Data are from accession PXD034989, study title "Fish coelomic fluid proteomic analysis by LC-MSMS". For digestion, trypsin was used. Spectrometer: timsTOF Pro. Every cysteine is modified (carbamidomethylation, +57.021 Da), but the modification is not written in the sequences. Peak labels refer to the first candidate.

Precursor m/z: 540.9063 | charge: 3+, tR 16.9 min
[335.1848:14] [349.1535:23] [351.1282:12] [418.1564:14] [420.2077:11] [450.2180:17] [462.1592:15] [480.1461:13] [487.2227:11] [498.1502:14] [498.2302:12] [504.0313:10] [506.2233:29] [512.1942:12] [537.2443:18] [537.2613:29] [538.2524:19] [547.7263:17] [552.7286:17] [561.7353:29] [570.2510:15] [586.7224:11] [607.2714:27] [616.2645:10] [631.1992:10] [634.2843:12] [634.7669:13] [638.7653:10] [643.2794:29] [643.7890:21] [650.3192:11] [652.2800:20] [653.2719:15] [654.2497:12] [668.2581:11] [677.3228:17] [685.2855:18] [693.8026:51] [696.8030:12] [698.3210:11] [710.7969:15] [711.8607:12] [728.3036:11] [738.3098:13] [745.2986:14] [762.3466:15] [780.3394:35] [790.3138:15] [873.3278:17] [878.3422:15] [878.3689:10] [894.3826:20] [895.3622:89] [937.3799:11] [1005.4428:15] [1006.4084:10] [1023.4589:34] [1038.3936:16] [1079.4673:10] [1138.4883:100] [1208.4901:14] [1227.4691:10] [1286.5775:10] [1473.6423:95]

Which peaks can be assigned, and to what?
y4	450.22
y5 +S	537.24
y6 +D	652.28
y7 +Q	780.34
y8 +D	895.36
y9 +K	1023.46
y10 +D	1138.49
y11++ +F	643.28
y12++ +T	693.80
y13 +S	1473.64
y8-NH3	878.34
y9-H2O	1005.44
y11-H2O++	634.28
y11-NH3++	634.77
y12-NH3++	685.29
y13-H2O++	728.30
int. QDSS	418.16
int. FDKD	506.22

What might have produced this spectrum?
1. FSTFDKDQDSSDTK (firm, 99%)

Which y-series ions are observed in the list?
y4, y5, y6, y7, y8, y9, y10, y11, y12 and y13.

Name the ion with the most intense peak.
The ion y10 accounts for m/z 1138.4883: the last 10 residues (DKDQDSSDTK), charge 1+.

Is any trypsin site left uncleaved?
Cleavage did not occur after K6; the total is 1.

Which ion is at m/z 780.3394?
m/z 780.3394: y7, the last 7 residues (QDSSDTK), charge 1+.